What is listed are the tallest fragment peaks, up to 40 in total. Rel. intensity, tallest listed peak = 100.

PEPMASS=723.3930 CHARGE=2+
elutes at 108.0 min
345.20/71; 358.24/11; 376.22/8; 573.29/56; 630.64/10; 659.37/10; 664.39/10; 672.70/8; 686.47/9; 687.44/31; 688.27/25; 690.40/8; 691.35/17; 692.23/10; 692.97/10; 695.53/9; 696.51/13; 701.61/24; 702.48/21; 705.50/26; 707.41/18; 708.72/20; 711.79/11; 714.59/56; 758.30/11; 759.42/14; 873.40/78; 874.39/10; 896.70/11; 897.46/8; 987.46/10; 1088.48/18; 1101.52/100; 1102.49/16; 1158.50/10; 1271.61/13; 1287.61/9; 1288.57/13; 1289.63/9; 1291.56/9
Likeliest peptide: (+229.16)-QTVEADIN(+0.98)GLR 0.99
PTMs: a TMT 6/10/11-plex tag on the N-terminus and deamidation on N8 | Elemental formula: C58[13C]4H105N16[15N]O22 | Monoisotopic mass: 1444.7725 Da | Error: -0.7 ppm | Intensity explained: 62% | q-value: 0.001 | Protein: Keratin, type I cytoskeletal 12 (Krt12, Q64291) | Position in protein: 219-229 | Taxon: Mus musculus
Peak labels:
345.20	y3
573.29	y5
759.42	y7
987.46	y9
1088.48	y10
358.24	b1
687.44	b4
758.30	b5
873.40	b6
1101.52	b8
1158.50	b9
1271.61	b10
659.37	a4
714.59	prec-H2O^2+
874.39	b6 13C
1102.49	b8 13C

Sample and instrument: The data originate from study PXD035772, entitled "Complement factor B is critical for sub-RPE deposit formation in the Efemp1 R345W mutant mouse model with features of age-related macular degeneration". Species sampled: Mus musculus. The study tests whether alternative complement pathway factor B (Cfb) is needed for sub-RPE deposit formation in Efemp1 R345W knock-in mice, a model with features of age-related macular degeneration. Eye proteomes from aged mice of different genotypes were compared by TMT11 multiplexed quantitative proteomics. All runs are fractions of one pooled labelled sample. Proteolysis: trypsin. Peptides were fragmented with CID and the spectra were recorded on Orbitrap Fusion Lumos. MS2 resolution: low (0.5 m/z tolerance).